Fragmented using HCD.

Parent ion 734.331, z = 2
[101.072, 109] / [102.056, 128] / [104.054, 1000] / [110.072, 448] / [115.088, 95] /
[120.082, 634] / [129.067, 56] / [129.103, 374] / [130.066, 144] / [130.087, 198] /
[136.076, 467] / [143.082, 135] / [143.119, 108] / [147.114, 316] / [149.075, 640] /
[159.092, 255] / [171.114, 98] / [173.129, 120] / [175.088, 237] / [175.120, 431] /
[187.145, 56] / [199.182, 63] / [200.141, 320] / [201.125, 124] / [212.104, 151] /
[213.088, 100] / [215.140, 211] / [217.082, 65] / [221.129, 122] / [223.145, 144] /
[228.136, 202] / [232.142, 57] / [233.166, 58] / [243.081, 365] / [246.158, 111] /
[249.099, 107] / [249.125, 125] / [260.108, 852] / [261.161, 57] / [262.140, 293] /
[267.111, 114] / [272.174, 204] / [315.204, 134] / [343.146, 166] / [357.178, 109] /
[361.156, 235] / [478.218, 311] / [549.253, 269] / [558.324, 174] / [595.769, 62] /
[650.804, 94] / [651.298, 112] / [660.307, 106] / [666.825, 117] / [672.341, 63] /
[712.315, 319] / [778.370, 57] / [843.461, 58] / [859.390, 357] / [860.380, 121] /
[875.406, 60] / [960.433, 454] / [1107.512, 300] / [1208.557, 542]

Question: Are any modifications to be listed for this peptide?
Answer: No.

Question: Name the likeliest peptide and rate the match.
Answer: MQTFTFYASEDK
How sure: very high, 99%

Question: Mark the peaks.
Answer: 101.07: imm. Q, 102.06: imm. E, 104.05: imm. M, 120.08: imm. F, 129.10: y1-H2O, 130.09: y1-NH3, 136.08: imm. Y, 147.11: y1, 217.08: int SE, 221.13: int TF-CO, 243.08: b2-NH3, 249.13: int TF, 260.11: b2, 262.14: y2, 343.15: b3-H2O, 361.16: b3, 478.22: y4, 549.25: y5, 595.77: y10-H2O 2+, 660.31: y11-NH3 2+, 712.32: y6, 859.39: y7, 960.43: y8, 1107.51: y9, 1208.56: y10

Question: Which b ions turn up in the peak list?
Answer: b2 and b3.

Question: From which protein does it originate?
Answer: Betaine--homocysteine S-methyltransferase 1 (BHMT, Q93088), residues 71 to 82.